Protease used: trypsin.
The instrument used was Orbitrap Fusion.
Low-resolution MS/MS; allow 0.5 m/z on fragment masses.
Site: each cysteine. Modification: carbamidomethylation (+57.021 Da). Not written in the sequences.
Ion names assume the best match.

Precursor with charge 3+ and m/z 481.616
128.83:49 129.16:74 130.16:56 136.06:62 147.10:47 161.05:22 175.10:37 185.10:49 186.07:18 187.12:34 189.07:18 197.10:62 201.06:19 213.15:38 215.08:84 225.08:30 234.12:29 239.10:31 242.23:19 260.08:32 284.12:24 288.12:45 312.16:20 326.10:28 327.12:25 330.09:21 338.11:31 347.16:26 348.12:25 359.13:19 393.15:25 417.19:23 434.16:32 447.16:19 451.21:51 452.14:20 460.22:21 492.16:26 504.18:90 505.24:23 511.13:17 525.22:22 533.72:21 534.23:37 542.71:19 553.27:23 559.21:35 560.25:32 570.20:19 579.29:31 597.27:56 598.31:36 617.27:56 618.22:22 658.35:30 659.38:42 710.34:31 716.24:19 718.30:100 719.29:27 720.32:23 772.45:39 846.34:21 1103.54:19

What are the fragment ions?
136.06 is imm. Y, 147.10 is y1, 225.08 is b2-NH3, 242.23 is b2 or y2-H2O, 260.08 is y2, 330.09 is y8^3, 359.13 is y3, 460.22 is y4, 492.16 is b8^2, 533.72 is b9-H2O^2, 542.71 is b9^2 or y9-H2O^2, 553.27 is b5-NH3, 570.20 is b5, 597.27 is y5, 658.35 is y11^2, 710.34 is y6, 846.34 is b7

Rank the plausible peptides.
1. KLVDNYIHTVLK, probability 99%

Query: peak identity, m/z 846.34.
The peak at m/z 846.34 is b7: the first 7 residues (KLVDNYI), charge 1+.

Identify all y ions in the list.
y1, y2, y3, y4, y5, y6, y8 and y11.

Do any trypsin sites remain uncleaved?
It contains 1, located after K1.